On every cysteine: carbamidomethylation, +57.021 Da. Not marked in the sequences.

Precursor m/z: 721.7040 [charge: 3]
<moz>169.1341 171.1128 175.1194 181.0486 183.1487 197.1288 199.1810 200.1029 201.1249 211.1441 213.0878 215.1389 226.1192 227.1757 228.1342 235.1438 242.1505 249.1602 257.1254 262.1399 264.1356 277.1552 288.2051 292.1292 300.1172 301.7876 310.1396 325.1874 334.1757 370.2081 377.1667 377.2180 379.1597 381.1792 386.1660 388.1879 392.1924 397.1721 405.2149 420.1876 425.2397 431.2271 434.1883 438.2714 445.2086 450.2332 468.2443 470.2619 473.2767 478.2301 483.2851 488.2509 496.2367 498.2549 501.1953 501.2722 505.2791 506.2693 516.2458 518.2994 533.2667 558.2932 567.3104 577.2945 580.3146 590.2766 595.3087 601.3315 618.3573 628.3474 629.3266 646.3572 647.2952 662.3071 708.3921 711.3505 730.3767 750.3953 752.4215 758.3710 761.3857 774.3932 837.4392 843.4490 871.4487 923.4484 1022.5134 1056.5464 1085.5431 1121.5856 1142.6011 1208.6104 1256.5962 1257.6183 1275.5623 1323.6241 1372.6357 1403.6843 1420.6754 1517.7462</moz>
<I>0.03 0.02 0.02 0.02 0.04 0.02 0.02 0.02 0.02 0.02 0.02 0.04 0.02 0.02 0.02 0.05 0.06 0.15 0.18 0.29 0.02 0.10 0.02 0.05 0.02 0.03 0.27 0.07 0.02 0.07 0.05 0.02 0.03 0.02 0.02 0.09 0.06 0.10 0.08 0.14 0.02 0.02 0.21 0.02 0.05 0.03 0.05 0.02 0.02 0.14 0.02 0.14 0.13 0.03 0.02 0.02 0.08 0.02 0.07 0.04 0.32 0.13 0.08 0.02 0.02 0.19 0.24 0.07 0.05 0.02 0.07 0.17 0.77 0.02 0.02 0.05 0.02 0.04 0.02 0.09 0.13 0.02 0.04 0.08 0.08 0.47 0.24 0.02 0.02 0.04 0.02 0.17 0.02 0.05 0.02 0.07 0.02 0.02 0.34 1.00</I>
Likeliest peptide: GAQYLLPPN[Deamidated]SVVYLGGVGDDK
Probability correct: 0.98
Mods: deamidation on N9 | Elemental formula: C98H151N23O32 | Backbone bonds with an ion: 15 of 20 | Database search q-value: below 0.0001 | From protein: adenosine kinase (SMACR_08849, A0A8S8ZX77) | Location: 181-201 | Species: Sordaria macrospora | Measured neutral mass: 2162.090 Da | Residues whose order the peaks leave open: G1-Q3, Y13-L14, G16-V17, D20-K21
Peaks accounted for: internal LG (171.1128) | internal LP-CO (183.1487) | internal LL-CO (199.1810) | internal AQ (200.1029) | internal LP (211.1441) | internal PN[Deamidated] (213.0878) | internal LL (227.1757) | internal LGG (228.1342) | internal YL-CO (249.1602) | b3 (257.1254) | y2 (262.1399) | internal QY-CO (264.1356) | internal YL (277.1552) | internal QY (292.1292) | internal PN[Deamidated]S (300.1172) | internal PPN[Deamidated] (310.1396) | internal YLG (334.1757) | y3 (377.1667) | a4 (392.1924) | internal PPN[Deamidated]S (397.1721) | internal QYL (405.2149) | b4 (420.1876) | y4 (434.1883) | internal PPN[Deamidated]SV (496.2367) | internal PN[Deamidated]SVV (498.2549) | a5 (505.2791) | b5-NH3 (516.2458) | internal QYLL (518.2994) | b5 (533.2667) | y6 (590.2766) | internal PPN[Deamidated]SVV (595.3087) | a6 (618.3573) | b6-H2O (628.3474) | b6-NH3 (629.3266) | b6 (646.3572) | y7 (647.2952) | y9 (923.4484) | y10 (1022.5134) | y11 (1121.5856) | y12 (1208.6104) | y13 (1323.6241) | y14-NH3 (1403.6843) | y14 (1420.6754) | y15 (1517.7462)

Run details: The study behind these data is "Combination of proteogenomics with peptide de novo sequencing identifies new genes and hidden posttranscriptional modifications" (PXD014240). Sample from Sordaria macrospora. Sample details: strain: R19027 (wild type); genotype: wild type; genome: PRJNA391581; material: mycelium; time: 7 days; medium: BMM liquid medium; method: trypsin digestion, pH 8. The digest was prepared with trypsin.